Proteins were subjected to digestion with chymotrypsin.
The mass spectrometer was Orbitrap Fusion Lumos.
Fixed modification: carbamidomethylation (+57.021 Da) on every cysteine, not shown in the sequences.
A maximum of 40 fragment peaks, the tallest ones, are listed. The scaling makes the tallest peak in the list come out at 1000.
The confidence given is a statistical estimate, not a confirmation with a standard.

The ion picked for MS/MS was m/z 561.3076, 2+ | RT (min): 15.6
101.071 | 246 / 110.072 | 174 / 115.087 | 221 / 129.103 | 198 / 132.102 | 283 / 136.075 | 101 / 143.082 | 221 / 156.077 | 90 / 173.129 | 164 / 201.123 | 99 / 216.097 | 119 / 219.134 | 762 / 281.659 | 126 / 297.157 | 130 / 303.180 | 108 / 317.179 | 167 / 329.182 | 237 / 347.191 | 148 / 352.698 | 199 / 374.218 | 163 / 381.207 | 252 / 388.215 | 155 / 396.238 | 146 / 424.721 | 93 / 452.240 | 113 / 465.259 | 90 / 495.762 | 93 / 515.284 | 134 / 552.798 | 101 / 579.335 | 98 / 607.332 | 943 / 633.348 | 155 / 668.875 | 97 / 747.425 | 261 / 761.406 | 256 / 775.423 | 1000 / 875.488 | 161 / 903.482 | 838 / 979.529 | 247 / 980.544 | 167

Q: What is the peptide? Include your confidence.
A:
  AAPRPNPAQSL (prob. 99%)

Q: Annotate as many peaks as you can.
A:
mz,ion
775.423,b8
607.332,b6
903.482,b9
219.134,y2
132.102,y1
747.425,a8
979.529,y9
101.071,immonium Q
329.182,y3-H2O
115.087,a2
143.082,b2
352.698,b7++
875.488,a9
633.348,PRPNPA internal
388.215,b8++
347.191,y3
396.238,b4
515.284,y5
297.157,PAQ internal
216.097,QS internal
452.240,b9++
552.798,prec-NH3++
201.123,y2-H2O
579.335,a6
495.762,b10++
465.259,PRPN internal

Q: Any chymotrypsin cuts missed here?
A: None.

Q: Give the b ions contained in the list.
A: b2, b4, b6, b7, b8, b9 and b10.

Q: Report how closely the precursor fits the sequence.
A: Using the theoretical m/z of 561.3067, one obtains an error of +1.6 ppm.

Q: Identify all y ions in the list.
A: y1, y2, y3, y5 and y9.